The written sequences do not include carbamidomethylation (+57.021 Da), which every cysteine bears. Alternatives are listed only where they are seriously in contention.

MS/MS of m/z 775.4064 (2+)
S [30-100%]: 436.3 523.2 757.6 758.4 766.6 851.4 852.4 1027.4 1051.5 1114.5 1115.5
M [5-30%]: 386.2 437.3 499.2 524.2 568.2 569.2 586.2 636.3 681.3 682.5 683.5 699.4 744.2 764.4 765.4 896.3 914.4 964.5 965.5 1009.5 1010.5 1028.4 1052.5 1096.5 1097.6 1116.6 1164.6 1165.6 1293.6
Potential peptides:
#1 NAAELSLSQISSTTK - 0.99
Calculated monoisotopic mass: 1548.7995 Da | Mass error: -0.8 ppm | Backbone bonds with an ion: 9 of 14
Peak assignments:
y4 436.3
y5 +S 523.2
y6 +I 636.3
y7 +Q 764.4
y8 +S 851.4
y9 +L 964.5
y10 +S 1051.5
y11 +L 1164.6
y12 +E 1293.6
b4 386.2
b5 +L 499.2
b6 +S 586.2
b7 +L 699.4
b9 +SQ 914.4
b10 +I 1027.4
b11 +S 1114.5
b6-H2O 568.2
b7-H2O 681.3
b9-H2O 896.3
b10-H2O 1009.5
b10-NH3 1010.5
b11-H2O 1096.5
b11-NH3 1097.6
precursor-H2O++ 766.6
y4 13C 437.3
y5 13C 524.2
y7 13C 765.4
y8 13C 852.4
y9 13C 965.5
b10 13C 1028.4
y10 13C 1052.5
b11 13C 1115.5
y11 13C 1165.6

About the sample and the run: Sample from Magallana gigas. The digest was prepared with trypsin. Fragments were measured at unit resolution, so match them within 0.5 m/z.